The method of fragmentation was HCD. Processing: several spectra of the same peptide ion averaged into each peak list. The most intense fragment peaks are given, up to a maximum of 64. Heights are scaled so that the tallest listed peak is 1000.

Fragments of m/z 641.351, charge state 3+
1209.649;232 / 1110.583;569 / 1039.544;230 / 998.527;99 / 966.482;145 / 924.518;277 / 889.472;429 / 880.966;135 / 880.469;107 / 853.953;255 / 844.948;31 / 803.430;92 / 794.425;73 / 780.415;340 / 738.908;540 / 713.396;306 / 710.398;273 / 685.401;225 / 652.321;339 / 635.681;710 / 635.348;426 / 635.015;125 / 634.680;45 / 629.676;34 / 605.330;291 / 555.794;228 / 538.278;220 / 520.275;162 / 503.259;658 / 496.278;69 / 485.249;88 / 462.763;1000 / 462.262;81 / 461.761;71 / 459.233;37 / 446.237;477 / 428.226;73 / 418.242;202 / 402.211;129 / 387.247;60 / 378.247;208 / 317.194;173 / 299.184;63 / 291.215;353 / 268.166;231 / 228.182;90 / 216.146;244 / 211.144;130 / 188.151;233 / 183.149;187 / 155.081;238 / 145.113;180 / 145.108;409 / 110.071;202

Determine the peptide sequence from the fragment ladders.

The neutral mass of the precursor (m/z 641.351, 3+) is 1921.031 Da.

Stepping through the y ions from the C-terminus, beginning from water plus a proton (19.018):
y1 291.215: +272.197 = K(+144.10)
y2 378.247: +87.032 = S
y? 538.278: +160.031 = a gap that fits C + G (order open)
y? 652.321: +114.043 = N
y? 924.518: +272.197 = K(+144.10)
y? 1039.544: +115.026 = D
y? 1110.583: +71.039 = A
y? 1209.649: +99.066 = V
MH+ exceeds the last y ion by 712.39, corresponding to a gap of unknown composition

b series, N-terminal residue first, counted from a proton (1.007):
b1 216.146: +215.139 = A with the terminal +144.10
b2 317.194: +101.048 = T
b3 446.237: +129.043 = E
b4 503.259: +57.022 = G
b6 713.396: +210.137 = a gap that fits L/I + P (order open)
b? 998.527: +285.131 = a gap that fits E + R, or V + W (order open)

Partial sequence: [+144.1021]-ATEG<210.137>VADK[+144.1021]N<160.031>SK[+144.1021].

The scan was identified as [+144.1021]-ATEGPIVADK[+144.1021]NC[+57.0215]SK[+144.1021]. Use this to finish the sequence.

PI accounts for the 210.137 gap (calc. 210.137).
C[+57.0215] accounts for the 160.031 gap (calc. 160.031).
Total: 1921.030 Da calculated, 1921.031 Da from the precursor.

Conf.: very high, 99%
Explained peaks: cleaved tag 145.108; internal GP 155.081; internal PI-28 183.149; a1 188.151; internal PI 211.144; b1 216.146; internal GPI 268.166; y1 291.215; b2-18 299.184; b2 317.194; y2 378.247; internal K[+144.1021]N 387.247; a3 418.242; b3-18 428.226; b3 446.237; y5^2 462.763; b4-18 485.249; internal PIVAD 496.278; b4 503.259; y6^2 520.275; y3 538.278; y7^2 555.794; y8^2 605.330; p-18^3 635.348; p-17^3 635.681; y4 652.321; a6 685.401; y10^2 710.398; b6 713.396; y11^2 738.908; y12^2 803.430; y13-18^2 844.948; y13^2 853.953; y5 924.518; b9 998.527; y6 1039.544; y7 1110.583; y8 1209.649